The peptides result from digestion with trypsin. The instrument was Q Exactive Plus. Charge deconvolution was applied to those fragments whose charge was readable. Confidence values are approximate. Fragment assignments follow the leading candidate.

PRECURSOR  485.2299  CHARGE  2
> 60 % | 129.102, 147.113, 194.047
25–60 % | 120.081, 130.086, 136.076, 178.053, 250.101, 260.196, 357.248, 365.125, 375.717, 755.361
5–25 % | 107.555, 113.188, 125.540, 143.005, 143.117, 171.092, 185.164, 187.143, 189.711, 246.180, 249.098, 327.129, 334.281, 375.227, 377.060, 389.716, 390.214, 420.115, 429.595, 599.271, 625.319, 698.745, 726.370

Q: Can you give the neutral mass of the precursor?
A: In daltons, 968.445, from (m/z − 1.00728) × 2.

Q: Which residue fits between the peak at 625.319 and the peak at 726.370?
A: Delta = 101.051; match: threonine (T) (residue mass 101.048).

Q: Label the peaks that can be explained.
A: 129.102 = y1-H2O, 147.113 = y1, 130.086 = y1-NH3, 136.076 = Y immonium, 260.196 = y2, 327.129 = b3-H2O, 726.370 = y6, 625.319 = y5, 375.227 = y3

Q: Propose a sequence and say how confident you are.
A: ENTSYDLK, almost certain

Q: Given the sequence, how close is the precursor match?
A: The theoretical value, m/z 485.2298, yields a relative error of +0.2 ppm.

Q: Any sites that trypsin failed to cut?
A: None.